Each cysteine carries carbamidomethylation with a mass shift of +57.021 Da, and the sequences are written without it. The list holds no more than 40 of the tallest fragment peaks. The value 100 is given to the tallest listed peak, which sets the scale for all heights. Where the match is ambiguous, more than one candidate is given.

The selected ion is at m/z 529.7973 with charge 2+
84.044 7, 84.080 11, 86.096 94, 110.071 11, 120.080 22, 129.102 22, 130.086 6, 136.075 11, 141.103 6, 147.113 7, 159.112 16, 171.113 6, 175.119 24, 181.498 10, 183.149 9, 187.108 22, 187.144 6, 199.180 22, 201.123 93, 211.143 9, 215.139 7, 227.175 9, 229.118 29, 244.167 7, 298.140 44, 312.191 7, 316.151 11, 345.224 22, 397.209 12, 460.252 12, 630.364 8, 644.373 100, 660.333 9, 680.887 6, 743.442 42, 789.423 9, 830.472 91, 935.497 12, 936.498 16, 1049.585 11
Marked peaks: 175.119 y(1) +R, 345.224 y(3) +AV, 460.252 y(4) +D, 644.373 y(6) +LA, 743.442 y(7) +V, 830.472 y(8) +S, 229.118 b(2) +DL, 316.151 b(3) +S, 298.140 b(3)-H2O, 397.209 b(4)-H2O, 201.123 a(2), 159.112 int. SV-CO, 171.113 int. AV, 187.108 int. SV, 86.096 immonium L/I
Best hit: DLSVLADAVR 0.99
Modifications: none | Precursor error: +3.1 ppm | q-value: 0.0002 | Species: Toxoplasma gondii | Neutral mass: 1057.580 Da | Order taken from the database: D1-L2, L5-A6, A8-V9

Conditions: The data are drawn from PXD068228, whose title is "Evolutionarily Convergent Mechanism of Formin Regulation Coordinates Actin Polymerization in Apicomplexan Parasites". The specimen is from Toxoplasma gondii ME49. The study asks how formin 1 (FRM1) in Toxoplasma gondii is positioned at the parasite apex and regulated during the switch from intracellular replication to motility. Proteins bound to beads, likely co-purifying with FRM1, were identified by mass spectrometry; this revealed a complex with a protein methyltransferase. The sample: strain: ME49; extract: in-gel tryptic digest. For digestion, trypsin was used. Instrument | Orbitrap Eclipse.